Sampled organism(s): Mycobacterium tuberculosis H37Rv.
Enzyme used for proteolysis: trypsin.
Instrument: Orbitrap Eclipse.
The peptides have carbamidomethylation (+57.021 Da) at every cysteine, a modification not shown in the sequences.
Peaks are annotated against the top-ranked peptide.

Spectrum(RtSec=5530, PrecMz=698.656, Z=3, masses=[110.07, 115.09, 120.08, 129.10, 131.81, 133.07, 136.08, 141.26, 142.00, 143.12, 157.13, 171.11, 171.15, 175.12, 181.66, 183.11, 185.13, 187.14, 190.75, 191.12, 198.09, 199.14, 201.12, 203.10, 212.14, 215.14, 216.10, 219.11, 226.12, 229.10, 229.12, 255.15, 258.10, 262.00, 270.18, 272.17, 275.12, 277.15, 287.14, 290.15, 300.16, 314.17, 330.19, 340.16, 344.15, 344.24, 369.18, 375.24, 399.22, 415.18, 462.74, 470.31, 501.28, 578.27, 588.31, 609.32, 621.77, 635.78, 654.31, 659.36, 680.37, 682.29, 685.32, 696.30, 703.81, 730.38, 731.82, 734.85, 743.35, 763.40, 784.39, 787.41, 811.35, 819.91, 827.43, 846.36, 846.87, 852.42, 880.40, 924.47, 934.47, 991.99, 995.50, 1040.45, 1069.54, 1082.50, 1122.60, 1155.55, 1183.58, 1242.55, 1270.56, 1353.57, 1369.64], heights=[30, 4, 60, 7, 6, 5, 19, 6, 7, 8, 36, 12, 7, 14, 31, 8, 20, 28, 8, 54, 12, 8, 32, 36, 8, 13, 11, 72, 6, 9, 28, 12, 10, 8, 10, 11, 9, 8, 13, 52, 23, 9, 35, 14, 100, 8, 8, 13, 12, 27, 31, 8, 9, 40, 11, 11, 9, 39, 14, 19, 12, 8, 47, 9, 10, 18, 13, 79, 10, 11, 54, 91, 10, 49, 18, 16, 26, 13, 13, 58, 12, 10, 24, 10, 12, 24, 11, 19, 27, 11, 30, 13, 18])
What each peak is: 203.10 (y2 +PS) | 340.16 (y3 +H) | 1082.50 (y9) | 1242.55 (y10 +C) | 621.77 (y10 2+) | 846.36 (y15 2+) | 219.11 (b2 +FA) | 290.15 (b3 +A) | 852.42 (b9) | 191.12 (a2) | 198.09 (int ASG-H2O) | 216.10 (int ASG) | 287.14 (int ASGA) | 743.35 (int PEHLEH) | 110.07 (imm(H)) | 120.08 (imm(F)) | 136.08 (imm(Y)) | 846.87 (y15 2+ M+1)
Proposed sequence: FAAIASGAYCPEHLEHHPS
Confidence: highly likely, 90%
Elemental formula: C93H132N26O28S
Monoisotopic mass: 2092.9425 Da
Share of listed intensity explained: 25%
Cleavages seen: 7 of 18
Protein's organism: Mycobacterium tuberculosis
Neutral mass: 2092.946 Da
Residues the ladder does not order: F1-A2, A5-Y9, P11-H16, P18-S19
Probably mixed in: LDDLAVVVDCAHGAASSAAPR (3+, m/z 699.01): 175.12 (y1) | 229.12 (b2) | 344.15 (b3) | 501.28 (y5) | 588.31 (y6) | 730.38 (y8) | 787.41 (y9) | 924.47 (y10) | 995.50 (y11) | 1270.56 (y13)